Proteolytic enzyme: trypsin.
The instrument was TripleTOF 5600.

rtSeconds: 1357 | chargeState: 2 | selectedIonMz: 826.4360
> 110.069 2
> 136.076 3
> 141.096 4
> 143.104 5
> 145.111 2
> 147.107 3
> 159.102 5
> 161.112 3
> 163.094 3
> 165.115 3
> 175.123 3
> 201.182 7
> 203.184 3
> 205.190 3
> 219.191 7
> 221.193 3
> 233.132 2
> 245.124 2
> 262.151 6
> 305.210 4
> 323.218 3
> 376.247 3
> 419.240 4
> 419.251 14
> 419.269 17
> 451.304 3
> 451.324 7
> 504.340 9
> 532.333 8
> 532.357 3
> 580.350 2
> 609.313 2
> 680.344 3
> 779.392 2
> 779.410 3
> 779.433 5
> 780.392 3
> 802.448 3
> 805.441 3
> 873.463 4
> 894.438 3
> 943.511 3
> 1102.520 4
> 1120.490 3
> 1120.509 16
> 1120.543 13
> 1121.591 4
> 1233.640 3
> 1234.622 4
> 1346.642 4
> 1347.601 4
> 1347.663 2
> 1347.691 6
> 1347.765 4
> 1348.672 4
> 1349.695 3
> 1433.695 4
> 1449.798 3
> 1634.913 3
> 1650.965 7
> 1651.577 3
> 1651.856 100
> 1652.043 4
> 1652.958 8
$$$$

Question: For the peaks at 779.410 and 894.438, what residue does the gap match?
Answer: Taking the difference yields 115.028, in agreement with aspartate (D), residue mass 115.027.

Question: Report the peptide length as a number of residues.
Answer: 12 residues.

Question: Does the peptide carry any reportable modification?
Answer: Yes. Modification list: an iTRAQ 8-plex tag on the N-terminus.

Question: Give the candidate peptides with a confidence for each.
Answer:
1. (+304.21)-NIPEDVAFAESR [99%]

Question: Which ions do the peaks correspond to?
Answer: 245.124 y(2)-NH3, 262.151 y(2), 419.251 b(1), 504.340 a(2), 532.333 b(2), 680.344 y(6), 779.410 y(7), 873.463 b(5), 894.438 y(8), 1102.520 y(10)-H2O, 1120.543 y(10), 1651.856 prec

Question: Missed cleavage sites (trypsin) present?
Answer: It has none.